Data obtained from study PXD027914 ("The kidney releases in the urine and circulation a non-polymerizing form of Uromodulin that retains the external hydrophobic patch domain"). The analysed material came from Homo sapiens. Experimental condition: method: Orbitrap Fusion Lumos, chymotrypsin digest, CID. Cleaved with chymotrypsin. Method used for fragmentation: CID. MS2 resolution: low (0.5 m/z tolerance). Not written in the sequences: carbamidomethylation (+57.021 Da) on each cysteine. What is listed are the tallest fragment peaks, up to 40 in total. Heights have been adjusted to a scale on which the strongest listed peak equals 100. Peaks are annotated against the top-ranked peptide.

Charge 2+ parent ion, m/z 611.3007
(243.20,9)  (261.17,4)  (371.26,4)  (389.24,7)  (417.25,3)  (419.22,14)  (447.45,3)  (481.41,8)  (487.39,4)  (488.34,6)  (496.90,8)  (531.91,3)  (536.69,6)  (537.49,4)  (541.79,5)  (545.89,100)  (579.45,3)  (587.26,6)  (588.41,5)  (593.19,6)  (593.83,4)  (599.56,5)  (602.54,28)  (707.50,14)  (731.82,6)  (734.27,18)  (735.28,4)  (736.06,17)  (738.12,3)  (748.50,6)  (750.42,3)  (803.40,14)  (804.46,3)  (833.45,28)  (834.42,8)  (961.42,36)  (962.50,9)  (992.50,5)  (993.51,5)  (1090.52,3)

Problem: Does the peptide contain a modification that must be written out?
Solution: Yes, it bears oxidation on M6.

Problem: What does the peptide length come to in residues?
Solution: Number of residues: 10.

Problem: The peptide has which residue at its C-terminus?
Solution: It is leucine or isoleucine (L/I).

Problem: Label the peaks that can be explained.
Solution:
243.20	y2-H2O
261.17	y2
371.26	y3-H2O
389.24	y3
419.22	b3
481.41	b8++
545.89	b9++
587.26	b5
602.54	precursor-H2O++
734.27	b6
735.28	b6 isotope
803.40	y7
804.46	y7 isotope
833.45	b7
834.42	b7 isotope
961.42	b8
962.50	b8 isotope
1090.52	b9

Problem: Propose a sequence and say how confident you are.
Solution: RDFPAM[Oxidation]VQEL (secure)

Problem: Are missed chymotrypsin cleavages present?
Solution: There are none.

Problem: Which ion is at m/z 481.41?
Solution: It is b8++ at m/z 481.41: the first 8 residues (RDFPAMVQ), charge 2+.

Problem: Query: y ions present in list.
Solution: y2, y3 and y7.